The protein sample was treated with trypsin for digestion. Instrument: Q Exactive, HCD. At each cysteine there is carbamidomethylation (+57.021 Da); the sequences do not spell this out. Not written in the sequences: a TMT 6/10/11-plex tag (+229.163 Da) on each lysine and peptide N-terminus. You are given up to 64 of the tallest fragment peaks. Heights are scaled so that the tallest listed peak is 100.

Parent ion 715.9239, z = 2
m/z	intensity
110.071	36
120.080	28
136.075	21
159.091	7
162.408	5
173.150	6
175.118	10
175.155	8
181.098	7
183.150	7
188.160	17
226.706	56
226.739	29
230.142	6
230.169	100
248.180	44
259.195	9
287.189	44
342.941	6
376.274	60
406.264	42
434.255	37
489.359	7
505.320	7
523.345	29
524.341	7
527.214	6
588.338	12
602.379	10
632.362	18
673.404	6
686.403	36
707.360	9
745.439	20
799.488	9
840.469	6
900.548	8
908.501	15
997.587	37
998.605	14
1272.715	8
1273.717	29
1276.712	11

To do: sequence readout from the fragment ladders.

At charge 2+, a precursor m/z of 715.9239 gives a neutral mass of 1429.833 Da.

The y ions, taken from the C-terminus, build up from water plus a proton (19.018):
y1 376.274: +357.256 = K(+229.16)
y2 523.345: +147.071 = F
y3 686.403: +163.058 = Y
y4 799.488: +113.085 = L/I
y6 997.587: +198.099 = a gap that could be P + T
Step from the final y ion to the whole peptide (MH+): 433.25 = a gap that could be F + G, after taking off the terminal +229.16

b series, read from the N-terminus, beginning at a proton (1.007):
b1 287.189: +286.182 = G with the terminal +229.16
b2 434.255: +147.066 = F
b4 632.362: +198.107 = a gap that could be P + T
b5 745.439: +113.077 = L/I
b6 908.501: +163.062 = Y
From the final b ion to the full peptide (MH+, water subtracted): 504.33 = a gap that could be F + K(+229.16)

So far the sequence reads GF[gap 198.107]LYFK, with masses in place of the unread parts. L is written for L/I.

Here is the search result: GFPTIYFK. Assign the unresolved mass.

- PT: calculated 198.100, observed 198.107
Peptide mass: 1429.838 Da (calculated).

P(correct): 99%
Annotation: immonium F = 120.08, immonium Y = 136.08, intact tag = 230.17, a1 = 259.20, b1 = 287.19, y1 = 376.27, a2 = 406.26, b2 = 434.26, y2 = 523.35, y2 13C = 524.34, b4 = 632.36, y3 = 686.40, b5 = 745.44, y4 = 799.49, b6 = 908.50, y6 = 997.59, y6 13C = 998.61